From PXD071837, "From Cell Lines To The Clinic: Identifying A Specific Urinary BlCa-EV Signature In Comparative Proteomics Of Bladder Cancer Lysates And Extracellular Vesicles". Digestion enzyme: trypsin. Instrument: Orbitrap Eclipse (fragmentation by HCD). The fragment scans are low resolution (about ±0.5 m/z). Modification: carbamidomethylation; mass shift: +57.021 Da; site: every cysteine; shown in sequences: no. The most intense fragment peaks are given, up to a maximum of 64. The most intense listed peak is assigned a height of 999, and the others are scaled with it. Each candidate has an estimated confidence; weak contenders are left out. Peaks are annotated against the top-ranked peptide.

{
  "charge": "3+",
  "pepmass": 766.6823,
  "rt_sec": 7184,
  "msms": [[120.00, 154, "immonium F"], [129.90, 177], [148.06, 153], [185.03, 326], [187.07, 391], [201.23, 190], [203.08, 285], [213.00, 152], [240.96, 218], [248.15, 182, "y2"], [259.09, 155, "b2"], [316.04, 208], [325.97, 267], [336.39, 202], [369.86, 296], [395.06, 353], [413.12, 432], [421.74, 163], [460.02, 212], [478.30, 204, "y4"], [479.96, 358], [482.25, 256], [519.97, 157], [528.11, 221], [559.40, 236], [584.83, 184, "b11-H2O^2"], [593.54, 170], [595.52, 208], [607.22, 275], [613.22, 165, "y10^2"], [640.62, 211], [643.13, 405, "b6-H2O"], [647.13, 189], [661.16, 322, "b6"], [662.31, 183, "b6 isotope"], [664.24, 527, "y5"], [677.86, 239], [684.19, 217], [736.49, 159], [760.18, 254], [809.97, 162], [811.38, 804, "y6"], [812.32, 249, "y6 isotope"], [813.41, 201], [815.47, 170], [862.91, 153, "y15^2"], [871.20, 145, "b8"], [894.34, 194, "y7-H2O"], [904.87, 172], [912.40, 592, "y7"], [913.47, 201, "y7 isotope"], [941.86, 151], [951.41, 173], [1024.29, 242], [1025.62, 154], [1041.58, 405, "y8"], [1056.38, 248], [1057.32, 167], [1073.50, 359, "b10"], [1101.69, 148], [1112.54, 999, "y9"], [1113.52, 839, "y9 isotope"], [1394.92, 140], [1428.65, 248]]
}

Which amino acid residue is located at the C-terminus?
That is lysine (K).

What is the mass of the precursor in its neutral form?
2297.025 Da, found by subtracting 1.00728 from the m/z and multiplying the difference by 3.

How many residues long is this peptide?
The peptide has 20 residues.

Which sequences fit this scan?
EEEGESPLDSLAETFWETTK
Certainty: high